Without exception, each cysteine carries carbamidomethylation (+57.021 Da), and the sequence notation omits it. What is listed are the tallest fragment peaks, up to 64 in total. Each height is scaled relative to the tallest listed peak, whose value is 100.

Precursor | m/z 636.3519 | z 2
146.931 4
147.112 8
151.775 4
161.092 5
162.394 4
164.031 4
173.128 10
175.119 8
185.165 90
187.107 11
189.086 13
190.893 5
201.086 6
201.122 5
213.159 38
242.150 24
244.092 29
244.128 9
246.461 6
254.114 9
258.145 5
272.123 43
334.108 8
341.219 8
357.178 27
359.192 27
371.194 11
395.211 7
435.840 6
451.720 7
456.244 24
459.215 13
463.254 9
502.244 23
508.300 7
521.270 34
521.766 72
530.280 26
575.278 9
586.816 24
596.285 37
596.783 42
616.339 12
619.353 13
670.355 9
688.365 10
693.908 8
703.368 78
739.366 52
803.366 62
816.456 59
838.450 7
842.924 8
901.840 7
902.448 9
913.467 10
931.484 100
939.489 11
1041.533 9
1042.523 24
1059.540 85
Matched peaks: y1 +K 147.112, y3 +PD 359.192, y5 +TR 616.339, y6 +S 703.368, y7 +I 816.456, y8 +D 931.484, y9 +Q 1059.540, y9++ 530.280, y10++ +L 586.816, b2 +VL 213.159, b3 +Q 341.219, b4 +D 456.244, y2-H2O 244.128, y8-H2O 913.467, y9-H2O 1041.533, y9-NH3 1042.523, y9-H2O++ 521.270, y9-NH3++ 521.766, a2 185.165, int ST-CO 161.092, int IS-CO 173.128, int ST 189.086, int IS 201.122, int LQ 242.150, int QD 244.092, int LQD 357.178
Assignment: VLQDISTRPDK
Confidence: confident, 99%
Close rivals: -
PTMs: none
Elemental formula: C54H94N16O19
Calculated mass: 1270.6881 Da
Error: +0.9 ppm
Matched intensity: 64%
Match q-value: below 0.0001

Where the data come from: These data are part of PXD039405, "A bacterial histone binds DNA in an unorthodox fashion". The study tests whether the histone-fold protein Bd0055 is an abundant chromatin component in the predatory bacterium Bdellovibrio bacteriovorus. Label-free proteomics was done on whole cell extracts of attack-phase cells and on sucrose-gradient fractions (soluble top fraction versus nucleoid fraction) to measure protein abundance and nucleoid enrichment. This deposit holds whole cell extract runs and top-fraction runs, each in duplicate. Recorded for this sample: organism: Bdellovibrio bacteriovorus; material: cells; extract: whole cell extract; method: Q Exactive, HCD, 120 min gradient. The proteins had been digested by trypsin. Which fragmentation method? HCD.